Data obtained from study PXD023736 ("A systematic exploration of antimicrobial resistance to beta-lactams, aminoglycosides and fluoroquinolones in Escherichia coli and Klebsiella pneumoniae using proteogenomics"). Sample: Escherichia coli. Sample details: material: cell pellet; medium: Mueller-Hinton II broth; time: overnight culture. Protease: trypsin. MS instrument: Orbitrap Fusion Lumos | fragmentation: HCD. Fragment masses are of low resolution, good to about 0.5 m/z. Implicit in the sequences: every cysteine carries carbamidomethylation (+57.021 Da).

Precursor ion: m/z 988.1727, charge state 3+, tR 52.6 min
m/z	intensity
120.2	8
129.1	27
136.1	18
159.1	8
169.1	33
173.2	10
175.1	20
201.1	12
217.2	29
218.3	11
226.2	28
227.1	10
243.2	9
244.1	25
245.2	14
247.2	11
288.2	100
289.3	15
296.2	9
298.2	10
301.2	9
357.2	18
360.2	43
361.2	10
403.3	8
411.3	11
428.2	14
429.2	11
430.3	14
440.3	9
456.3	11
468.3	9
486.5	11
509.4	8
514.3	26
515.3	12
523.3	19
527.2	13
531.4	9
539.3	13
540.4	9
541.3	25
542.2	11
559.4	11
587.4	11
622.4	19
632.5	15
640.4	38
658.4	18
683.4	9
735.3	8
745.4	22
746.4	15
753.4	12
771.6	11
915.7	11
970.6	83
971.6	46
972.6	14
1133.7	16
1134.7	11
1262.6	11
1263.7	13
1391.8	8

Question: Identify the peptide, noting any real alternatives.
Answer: LMDLSINKNWIDKEEYPQSAAIDLR
Probability correct: 99%

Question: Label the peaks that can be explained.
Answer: 288.2 y2, 970.6 y9, 971.6 y9 iso1, 360.2 b3, 640.4 y6-H2O, 217.2 a2, 745.4 y7, 175.1 y1, 658.4 y6, 136.1 immonium Y, 1133.7 y10, 915.7 b15^2, 587.4 y5, 1262.6 y11, 1134.7 y10 iso1, 361.2 b3 iso1, 683.4 y17^3, 403.3 y3, 1391.8 y12, 159.1 immonium W

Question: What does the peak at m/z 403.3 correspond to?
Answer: The peak at m/z 403.3 is the ion y3, which here means the last 3 residues (DLR), charge 1+.

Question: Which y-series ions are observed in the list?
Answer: y1, y2, y3, y5, y6, y7, y9, y10, y11, y12 and y17.